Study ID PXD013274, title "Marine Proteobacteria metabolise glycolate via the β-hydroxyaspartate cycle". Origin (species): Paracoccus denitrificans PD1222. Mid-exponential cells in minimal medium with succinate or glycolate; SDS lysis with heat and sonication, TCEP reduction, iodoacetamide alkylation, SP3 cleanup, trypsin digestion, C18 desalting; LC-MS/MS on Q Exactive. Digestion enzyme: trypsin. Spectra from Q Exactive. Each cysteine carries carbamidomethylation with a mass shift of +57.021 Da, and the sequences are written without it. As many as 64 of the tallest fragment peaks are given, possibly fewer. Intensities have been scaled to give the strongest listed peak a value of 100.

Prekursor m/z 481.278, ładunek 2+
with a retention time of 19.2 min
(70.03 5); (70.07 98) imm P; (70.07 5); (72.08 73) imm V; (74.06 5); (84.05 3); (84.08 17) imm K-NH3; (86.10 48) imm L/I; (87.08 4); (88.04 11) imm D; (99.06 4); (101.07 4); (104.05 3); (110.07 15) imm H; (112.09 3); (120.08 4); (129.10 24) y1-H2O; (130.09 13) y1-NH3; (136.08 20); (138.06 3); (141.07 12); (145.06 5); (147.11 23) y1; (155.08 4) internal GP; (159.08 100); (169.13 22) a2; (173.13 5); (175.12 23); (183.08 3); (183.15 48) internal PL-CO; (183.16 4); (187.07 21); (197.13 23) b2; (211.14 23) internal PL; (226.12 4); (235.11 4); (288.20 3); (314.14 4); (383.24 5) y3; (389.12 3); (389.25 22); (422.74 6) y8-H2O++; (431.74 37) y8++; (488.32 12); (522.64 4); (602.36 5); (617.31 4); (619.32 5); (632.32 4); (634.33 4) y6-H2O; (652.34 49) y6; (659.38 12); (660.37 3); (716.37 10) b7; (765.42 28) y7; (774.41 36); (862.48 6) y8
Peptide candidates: {"VPLGPDHVK": "99%"}
Chemical formula: C44H72N12O12; Explained intensity: 62%; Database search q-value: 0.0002; Species: Paracoccus denitrificans; Measured neutral mass: 960.541 Da; Order not shown by the fragments: G4-D6